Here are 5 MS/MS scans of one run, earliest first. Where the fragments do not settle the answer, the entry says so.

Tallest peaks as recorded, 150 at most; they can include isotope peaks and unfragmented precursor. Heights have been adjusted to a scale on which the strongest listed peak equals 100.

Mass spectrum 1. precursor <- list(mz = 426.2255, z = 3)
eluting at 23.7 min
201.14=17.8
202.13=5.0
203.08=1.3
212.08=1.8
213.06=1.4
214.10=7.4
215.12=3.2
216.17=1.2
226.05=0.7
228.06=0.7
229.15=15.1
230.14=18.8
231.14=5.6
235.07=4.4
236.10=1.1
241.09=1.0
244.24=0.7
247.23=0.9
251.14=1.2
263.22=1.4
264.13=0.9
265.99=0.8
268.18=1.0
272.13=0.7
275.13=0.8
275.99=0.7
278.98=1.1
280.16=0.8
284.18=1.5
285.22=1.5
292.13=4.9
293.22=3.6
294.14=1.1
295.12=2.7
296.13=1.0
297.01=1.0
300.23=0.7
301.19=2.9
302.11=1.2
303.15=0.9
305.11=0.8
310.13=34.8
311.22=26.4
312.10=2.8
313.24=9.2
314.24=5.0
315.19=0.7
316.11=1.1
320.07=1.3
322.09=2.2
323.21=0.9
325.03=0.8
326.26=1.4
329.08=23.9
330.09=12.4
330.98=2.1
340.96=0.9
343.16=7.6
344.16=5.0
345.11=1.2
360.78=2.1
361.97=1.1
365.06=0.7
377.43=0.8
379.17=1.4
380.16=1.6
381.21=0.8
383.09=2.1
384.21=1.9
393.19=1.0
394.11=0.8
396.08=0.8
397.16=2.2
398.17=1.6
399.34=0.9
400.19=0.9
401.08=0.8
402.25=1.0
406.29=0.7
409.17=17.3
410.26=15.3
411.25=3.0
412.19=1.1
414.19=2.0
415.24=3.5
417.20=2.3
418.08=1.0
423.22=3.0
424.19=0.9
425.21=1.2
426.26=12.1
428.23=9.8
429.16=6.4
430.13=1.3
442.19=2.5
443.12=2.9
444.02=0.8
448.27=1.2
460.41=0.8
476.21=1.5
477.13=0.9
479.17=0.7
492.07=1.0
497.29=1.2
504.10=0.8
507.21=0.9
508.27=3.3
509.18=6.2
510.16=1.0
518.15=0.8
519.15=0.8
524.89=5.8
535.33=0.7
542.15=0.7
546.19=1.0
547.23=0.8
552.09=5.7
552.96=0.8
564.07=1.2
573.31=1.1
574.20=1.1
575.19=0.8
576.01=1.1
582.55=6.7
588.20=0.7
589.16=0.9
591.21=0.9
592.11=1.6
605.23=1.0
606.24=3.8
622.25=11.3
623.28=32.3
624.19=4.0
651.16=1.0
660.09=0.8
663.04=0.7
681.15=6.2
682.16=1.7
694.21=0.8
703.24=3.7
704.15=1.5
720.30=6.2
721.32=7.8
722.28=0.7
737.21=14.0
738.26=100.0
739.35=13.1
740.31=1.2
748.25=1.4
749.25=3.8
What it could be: {"IDSQIPYRER": "75%"}
Annotated peaks:
- y4, 623.28
- a2, 201.14
- b7++, 409.17
- b2, 229.15
- y5, 720.30
- y8++, 524.89
- y4 13C, 624.19
- y6++, 417.20
- y5++, 360.78

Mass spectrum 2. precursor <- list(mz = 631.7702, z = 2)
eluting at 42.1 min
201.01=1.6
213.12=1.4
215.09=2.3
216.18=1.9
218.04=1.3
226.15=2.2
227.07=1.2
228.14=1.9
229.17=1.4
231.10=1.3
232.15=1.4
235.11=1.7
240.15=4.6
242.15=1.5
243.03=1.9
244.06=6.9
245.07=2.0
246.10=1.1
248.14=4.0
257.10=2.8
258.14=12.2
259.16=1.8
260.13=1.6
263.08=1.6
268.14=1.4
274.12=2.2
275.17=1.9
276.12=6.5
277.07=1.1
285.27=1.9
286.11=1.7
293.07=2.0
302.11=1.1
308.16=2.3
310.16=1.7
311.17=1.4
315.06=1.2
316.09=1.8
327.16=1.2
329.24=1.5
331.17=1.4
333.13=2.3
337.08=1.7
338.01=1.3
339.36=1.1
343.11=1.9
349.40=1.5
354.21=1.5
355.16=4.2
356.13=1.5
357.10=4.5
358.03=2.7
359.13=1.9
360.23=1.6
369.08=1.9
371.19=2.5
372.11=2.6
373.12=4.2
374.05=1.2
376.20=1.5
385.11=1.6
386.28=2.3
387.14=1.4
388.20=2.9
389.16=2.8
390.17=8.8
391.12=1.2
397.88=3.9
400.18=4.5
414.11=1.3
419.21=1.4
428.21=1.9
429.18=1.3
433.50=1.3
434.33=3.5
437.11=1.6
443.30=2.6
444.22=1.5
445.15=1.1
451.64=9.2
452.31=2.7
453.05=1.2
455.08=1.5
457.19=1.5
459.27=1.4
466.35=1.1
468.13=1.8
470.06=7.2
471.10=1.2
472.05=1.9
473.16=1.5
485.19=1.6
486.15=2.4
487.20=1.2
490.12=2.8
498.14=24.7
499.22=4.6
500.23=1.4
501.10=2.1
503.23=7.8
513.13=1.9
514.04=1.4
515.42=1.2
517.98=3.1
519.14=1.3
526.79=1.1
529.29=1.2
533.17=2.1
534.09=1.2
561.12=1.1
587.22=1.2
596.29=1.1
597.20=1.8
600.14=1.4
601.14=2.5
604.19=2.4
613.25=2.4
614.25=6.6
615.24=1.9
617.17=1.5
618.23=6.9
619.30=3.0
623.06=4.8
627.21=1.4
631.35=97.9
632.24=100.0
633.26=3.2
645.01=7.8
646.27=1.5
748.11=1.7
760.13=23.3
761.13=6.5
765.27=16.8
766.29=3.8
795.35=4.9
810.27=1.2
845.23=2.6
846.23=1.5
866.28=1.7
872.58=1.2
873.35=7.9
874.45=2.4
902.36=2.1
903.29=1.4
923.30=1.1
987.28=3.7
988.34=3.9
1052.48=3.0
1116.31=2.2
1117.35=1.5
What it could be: unidentified

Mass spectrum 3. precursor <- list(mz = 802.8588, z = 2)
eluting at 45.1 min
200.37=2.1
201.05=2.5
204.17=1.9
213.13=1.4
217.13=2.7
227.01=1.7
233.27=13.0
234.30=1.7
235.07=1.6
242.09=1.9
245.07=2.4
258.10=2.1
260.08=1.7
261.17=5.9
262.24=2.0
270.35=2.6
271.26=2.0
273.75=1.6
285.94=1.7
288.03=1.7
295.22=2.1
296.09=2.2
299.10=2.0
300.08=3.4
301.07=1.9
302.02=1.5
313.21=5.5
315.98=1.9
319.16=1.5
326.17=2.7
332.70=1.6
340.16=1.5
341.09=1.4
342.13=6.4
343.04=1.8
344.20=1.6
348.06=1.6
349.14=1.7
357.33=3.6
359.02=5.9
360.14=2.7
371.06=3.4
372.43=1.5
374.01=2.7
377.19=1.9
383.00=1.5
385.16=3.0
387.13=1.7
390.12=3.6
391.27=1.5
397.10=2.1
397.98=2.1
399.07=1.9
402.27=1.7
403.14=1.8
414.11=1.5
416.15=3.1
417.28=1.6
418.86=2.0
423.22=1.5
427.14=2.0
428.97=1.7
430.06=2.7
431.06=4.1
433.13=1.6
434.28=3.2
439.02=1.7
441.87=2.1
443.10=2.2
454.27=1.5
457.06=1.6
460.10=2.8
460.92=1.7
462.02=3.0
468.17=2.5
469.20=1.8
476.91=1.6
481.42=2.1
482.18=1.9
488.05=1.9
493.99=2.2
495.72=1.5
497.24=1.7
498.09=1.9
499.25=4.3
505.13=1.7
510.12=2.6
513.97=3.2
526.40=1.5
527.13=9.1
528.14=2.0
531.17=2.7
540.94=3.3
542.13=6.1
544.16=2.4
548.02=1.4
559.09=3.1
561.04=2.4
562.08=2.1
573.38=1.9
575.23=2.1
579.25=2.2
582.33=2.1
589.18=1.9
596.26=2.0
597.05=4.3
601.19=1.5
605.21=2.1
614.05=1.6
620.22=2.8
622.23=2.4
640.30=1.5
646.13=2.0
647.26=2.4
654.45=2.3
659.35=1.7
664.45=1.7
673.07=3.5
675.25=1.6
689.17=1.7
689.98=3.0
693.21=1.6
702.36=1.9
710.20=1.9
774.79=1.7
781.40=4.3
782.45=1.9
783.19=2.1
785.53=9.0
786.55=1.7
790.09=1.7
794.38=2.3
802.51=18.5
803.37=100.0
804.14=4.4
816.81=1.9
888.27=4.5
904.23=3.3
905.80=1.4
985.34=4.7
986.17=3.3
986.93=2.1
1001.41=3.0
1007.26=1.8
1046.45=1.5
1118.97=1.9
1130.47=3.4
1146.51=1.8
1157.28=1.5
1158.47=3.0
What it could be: unassigned

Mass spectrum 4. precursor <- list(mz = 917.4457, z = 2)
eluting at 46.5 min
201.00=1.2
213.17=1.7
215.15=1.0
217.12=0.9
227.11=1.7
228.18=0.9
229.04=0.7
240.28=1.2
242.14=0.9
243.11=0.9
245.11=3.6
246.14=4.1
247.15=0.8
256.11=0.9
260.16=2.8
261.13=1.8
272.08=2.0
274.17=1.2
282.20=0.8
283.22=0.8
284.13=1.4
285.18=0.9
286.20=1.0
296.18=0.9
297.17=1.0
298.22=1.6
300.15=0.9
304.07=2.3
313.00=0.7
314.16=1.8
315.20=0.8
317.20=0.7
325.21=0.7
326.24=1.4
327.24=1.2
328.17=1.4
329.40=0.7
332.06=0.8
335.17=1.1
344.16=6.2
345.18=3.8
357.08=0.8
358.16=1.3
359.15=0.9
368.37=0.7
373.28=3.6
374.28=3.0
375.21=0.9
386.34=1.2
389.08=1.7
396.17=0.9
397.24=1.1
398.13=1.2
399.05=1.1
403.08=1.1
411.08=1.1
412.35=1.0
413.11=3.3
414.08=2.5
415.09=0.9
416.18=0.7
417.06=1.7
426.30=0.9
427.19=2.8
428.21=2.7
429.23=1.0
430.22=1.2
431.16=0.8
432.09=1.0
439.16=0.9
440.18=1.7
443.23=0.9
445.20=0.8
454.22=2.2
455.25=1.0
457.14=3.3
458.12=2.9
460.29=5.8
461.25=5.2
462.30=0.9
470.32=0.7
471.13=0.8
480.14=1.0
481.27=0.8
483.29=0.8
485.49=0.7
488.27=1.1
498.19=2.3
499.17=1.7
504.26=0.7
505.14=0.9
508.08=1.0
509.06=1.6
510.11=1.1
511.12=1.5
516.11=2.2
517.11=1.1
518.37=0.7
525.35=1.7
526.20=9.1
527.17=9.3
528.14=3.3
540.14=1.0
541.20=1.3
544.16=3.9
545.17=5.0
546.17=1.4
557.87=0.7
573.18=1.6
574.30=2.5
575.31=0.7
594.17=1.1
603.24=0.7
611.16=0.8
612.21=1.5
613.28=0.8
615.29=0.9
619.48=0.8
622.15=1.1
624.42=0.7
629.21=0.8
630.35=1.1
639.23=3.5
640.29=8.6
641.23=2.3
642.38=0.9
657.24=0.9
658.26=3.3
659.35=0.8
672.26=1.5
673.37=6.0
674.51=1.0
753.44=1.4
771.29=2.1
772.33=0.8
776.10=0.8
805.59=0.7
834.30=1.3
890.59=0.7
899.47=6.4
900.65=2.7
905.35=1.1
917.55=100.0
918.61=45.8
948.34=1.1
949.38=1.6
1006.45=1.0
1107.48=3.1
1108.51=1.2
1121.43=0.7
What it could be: no confident match

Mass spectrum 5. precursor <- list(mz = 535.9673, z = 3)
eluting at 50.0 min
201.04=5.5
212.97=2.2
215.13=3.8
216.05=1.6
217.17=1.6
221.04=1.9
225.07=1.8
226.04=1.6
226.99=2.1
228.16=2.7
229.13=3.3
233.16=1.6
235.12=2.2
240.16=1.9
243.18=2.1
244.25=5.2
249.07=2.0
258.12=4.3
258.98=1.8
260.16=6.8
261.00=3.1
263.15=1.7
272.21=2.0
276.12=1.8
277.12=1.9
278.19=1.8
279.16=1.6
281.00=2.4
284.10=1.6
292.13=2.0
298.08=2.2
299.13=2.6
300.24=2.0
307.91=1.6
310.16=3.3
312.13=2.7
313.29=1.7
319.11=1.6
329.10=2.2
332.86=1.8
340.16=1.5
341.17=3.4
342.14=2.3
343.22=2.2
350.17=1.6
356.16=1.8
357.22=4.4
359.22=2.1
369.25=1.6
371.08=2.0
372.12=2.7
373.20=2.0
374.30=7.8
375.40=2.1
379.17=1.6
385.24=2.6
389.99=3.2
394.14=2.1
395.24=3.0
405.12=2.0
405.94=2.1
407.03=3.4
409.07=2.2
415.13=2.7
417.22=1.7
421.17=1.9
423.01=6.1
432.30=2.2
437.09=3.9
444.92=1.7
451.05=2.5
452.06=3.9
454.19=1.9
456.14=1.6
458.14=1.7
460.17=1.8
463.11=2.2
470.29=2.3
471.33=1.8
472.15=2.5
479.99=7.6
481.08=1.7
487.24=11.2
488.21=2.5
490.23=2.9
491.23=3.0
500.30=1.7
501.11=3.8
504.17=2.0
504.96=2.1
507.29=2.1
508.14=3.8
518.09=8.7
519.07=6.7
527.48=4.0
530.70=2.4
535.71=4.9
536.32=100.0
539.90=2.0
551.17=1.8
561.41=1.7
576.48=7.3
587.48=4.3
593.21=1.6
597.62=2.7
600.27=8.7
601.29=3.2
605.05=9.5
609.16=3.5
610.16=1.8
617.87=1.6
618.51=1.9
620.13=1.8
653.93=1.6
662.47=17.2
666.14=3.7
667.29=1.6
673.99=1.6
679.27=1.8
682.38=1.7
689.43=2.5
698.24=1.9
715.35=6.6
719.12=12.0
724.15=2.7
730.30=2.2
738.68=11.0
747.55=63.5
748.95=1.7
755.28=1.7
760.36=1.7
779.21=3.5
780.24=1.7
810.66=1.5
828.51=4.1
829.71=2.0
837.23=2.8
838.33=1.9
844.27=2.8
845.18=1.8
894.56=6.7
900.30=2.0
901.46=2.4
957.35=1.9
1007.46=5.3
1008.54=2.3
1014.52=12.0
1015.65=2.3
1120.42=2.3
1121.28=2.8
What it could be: unassigned

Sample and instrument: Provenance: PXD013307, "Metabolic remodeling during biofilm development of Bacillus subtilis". The sample material stems from Bacillus subtilis subsp. subtilis NCIB 3610 = ATCC 6051 = DSM 10. Sample details: strain: NCIB 3610; material: pellicle biofilm cells; time: 32 h. Proteolytic enzyme: trypsin. Tandem mass spectra were obtained by HCD. Low-resolution MS/MS; allow 0.5 m/z on fragment masses.